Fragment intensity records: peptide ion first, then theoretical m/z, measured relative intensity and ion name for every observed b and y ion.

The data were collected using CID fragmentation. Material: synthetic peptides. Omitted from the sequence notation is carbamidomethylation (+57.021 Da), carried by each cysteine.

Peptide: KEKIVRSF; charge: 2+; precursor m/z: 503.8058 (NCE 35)
166.086: 4% "y1+"
253.118: 4% "y2+"
258.145: 13% "b2+"
375.237: 15% "y6++"
377.750: 15% "b6++"
386.240: 13% "b3+"
409.219: 16% "y3+"
421.266: 15% "b7++"
439.758: 20% "y7++"
508.288: 22% "y4+"
598.392: 5% "b5+"
621.372: 69% "y5+"
749.467: 100% "y6+"
754.493: 2% "b6+"
878.509: 87% "y7+"

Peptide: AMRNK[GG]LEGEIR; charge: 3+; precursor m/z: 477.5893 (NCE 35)
175.119: 10% "y1+"
203.085: 2% "b2+"
288.203: 63% "y2+"
358.187: 25% "b5++"
359.186: 16% "b3+"
414.729: 79% "b6++"
417.246: 4% "y3+"
473.229: 2% "b4+"
507.761: 4% "b8++"
536.791: 3% "y8++"
572.282: 16% "b9++"
603.310: 100% "y5+"
614.841: 19% "y9++"
628.824: 3% "b10++"
680.362: 8% "y10++"
715.367: 8% "b5+"
716.394: 22% "y6+"
828.451: 3% "b6+"

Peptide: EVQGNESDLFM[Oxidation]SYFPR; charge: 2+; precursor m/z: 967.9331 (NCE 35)
272.172: 11% "y2+"
357.177: 4% "b3+"
419.240: 85% "y3+"
528.241: 3% "b5+"
582.303: 24% "y4+"
596.279: 3% "y9++"
639.795: 42% "y10++"
657.284: 10% "b6+"
669.336: 93% "y5+"
744.316: 7% "b7+"
789.848: 6% "y13++"
816.371: 97% "y6+"
853.878: 100% "y14++"
859.343: 10% "b8+"
903.412: 6% "y15++"
972.427: 1% "b9+"
1076.523: 44% "y8+"
1119.495: 20% "b10+"
1191.550: 44% "y9+"
1266.531: 18% "b11+"
1278.582: 85% "y10+"
1353.563: 6% "b12+"
1407.625: 29% "y11+"
1516.626: 30% "b13+"
1521.668: 10% "y12+"
1578.689: 33% "y13+"
1663.694: 37% "b14+"
1706.748: 2% "y14+"
1760.747: 2% "b15+"

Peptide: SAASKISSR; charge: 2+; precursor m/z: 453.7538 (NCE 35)
159.076: 20% "b2+"
175.119: 9% "y1+"
230.114: 12% "b3+"
231.637: 1% "y4++"
262.151: 7% "y2+"
295.685: 9% "y5++"
317.146: 12% "b4+"
339.201: 25% "y6++"
349.183: 49% "y3+"
366.698: 3% "b8++"
374.719: 100% "y7++"
410.238: 26% "y8++"
445.241: 35% "b5+"
462.267: 83% "y4+"
558.325: 15% "b6+"
590.362: 34% "y5+"
645.357: 4% "b7+"
677.394: 42% "y6+"
732.389: 3% "b8+"
748.431: 25% "y7+"

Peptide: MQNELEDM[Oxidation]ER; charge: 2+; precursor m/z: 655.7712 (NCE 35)
260.106: 28% "b2+"
304.162: 5% "y2+"
374.149: 8% "b3+"
451.197: 17% "y3+"
469.200: 3% "y7++"
503.192: 22% "b4+"
526.222: 5% "y8++"
566.224: 42% "y4+"
590.251: 17% "y9++"
616.276: 18% "b5+"
695.266: 61% "y5+"
745.319: 12% "b6+"
808.351: 59% "y6+"
860.345: 9% "b7+"
937.393: 22% "y7+"
1007.381: 2% "b8+"
1051.436: 100% "y8+"
1136.423: 5% "b9+"
1179.495: 2% "y9+"

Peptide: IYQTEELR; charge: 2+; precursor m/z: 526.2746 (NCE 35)
175.119: 4% "y1+"
277.155: 36% "b2+"
288.203: 10% "y2+"
388.201: 17% "y6++"
405.213: 19% "b3+"
417.246: 12% "y3+"
469.733: 12% "y7++"
506.261: 6% "b4+"
546.288: 14% "y4+"
635.304: 5% "b5+"
647.336: 58% "y5+"
764.346: 4% "b6+"
775.394: 100% "y6+"
877.430: 4% "b7+"
938.458: 10% "y7+"

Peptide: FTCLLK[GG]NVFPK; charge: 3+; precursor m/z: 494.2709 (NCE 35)
147.113: 5% "y1+"
244.166: 52% "y2+"
245.655: 8% "y4++"
249.123: 20% "b2+"
302.676: 7% "y5++"
391.234: 88% "y3+"
409.154: 23% "b3+"
423.745: 82% "y6++"
439.234: 12% "b6++"
480.287: 52% "y7++"
490.302: 1% "y4+"
522.238: 22% "b4+"
536.829: 42% "y8++"
545.789: 17% "b8++"
604.345: 75% "y5+"
616.845: 100% "y9++"
619.324: 11% "b9++"
635.322: 37% "b5+"
667.368: 50% "y10++"
846.483: 6% "y6+"
877.460: 4% "b6+"
959.567: 3% "y7+"
1090.571: 2% "b8+"

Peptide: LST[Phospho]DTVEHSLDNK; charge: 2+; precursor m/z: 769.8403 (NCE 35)
261.156: 73% "y2+"
357.182: 4% "y6++"
376.183: 14% "y3+"
382.137: 11% "b3+"
471.238: 4% "y8++"
482.195: 6% "b8++"
489.267: 10% "y4+"
497.164: 20% "b4+"
521.762: 6% "y9++"
525.711: 4% "b9++"
576.299: 46% "y5+"
579.275: 48% "y10++"
582.253: 25% "b10++"
598.212: 13% "b5+"
639.766: 4% "b11++"
669.782: 23% "y11++"
696.788: 24% "b12++"
697.280: 11% "b6+"
713.358: 78% "y6+"
826.323: 6% "b7+"
842.400: 52% "y7+"
941.469: 25% "y8+"
963.382: 15% "b8+"
1042.516: 42% "y9+"
1050.414: 5% "b9+"
1157.543: 42% "y10+"
1163.498: 13% "b10+"
1278.525: 100% "b11+"
1338.557: 2% "y11+"
1392.568: 10% "b12+"

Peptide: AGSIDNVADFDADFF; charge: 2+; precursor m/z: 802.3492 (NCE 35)
614.246: 100% "y5+"
657.320: 43% "b7+"
728.357: 86% "b8+"
761.314: 71% "y6+"
843.384: 29% "b9+"
876.341: 29% "y7+"
947.378: 57% "y8+"
990.453: 43% "b10+"
1105.480: 14% "b11+"
1291.544: 71% "b13+"
1438.612: 14% "b14+"

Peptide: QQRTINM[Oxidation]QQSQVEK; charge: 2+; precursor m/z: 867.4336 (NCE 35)
375.224: 33% "y3+"
590.314: 67% "y5+"
627.357: 33% "b5+"
718.373: 33% "y6+"
741.400: 33% "b6+"
794.381: 100% "b13++"
1016.494: 33% "b8+"
1107.510: 33% "y9+"
1144.553: 100% "b9+"
1359.643: 67% "b11+"
1458.712: 67% "b12+"

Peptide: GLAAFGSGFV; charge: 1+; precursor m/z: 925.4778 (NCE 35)
460.255: 12% "b5+"
466.230: 13% "y5+"
517.277: 8% "b6+"
604.309: 7% "b7+"
613.298: 40% "y6+"
661.330: 15% "b8+"
684.335: 18% "y7+"
755.372: 10% "y8+"
808.399: 100% "b9+"
868.456: 5% "y9+"

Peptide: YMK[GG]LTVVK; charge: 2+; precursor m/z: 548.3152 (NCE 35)
246.181: 11% "y2+"
295.111: 12% "b2+"
325.670: 1% "b4++"
345.250: 10% "y3+"
401.263: 19% "y6++"
425.728: 2% "b6++"
446.297: 31% "y4+"
466.784: 35% "y7++"
475.262: 4% "b7++"
537.249: 36% "b3+"
559.381: 40% "y5+"
650.333: 15% "b4+"
751.381: 6% "b5+"
801.519: 100% "y6+"
850.449: 13% "b6+"
932.560: 8% "y7+"
949.518: 25% "b7+"

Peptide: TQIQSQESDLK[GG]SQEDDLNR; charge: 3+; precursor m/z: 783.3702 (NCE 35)
230.114: 10% "b2+"
289.162: 3% "y2+"
343.198: 10% "b3+"
381.175: 1% "y6++"
402.246: 6% "y3+"
445.204: 2% "y7++"
471.256: 7% "b4+"
488.720: 4% "y8++"
517.273: 10% "y4+"
558.288: 7% "b5+"
609.789: 14% "y9++"
632.300: 19% "y5+"
666.331: 14% "y10++"
686.347: 7% "b6+"
686.839: 10% "b11++"
723.845: 12% "y11++"
730.355: 7% "b12++"
761.342: 30% "y6+"
767.361: 17% "y12++"
815.389: 7% "b7+"
831.882: 14% "y13++"
858.905: 5% "b14++"
889.401: 9% "y7+"
895.911: 10% "y14++"
902.421: 4% "b8+"
916.419: 5% "b15++"
939.427: 73% "y15++"
973.932: 4% "b16++"
976.433: 36% "y8+"
1003.456: 55% "y16++"
1017.448: 6% "b9+"
1030.474: 4% "b17++"
1059.999: 100% "y17++"
1087.496: 3% "b18++"
1124.028: 1% "y18++"
1130.532: 6% "b10+"
1218.571: 5% "y9+"
1331.655: 2% "y10+"
1372.670: 2% "b11+"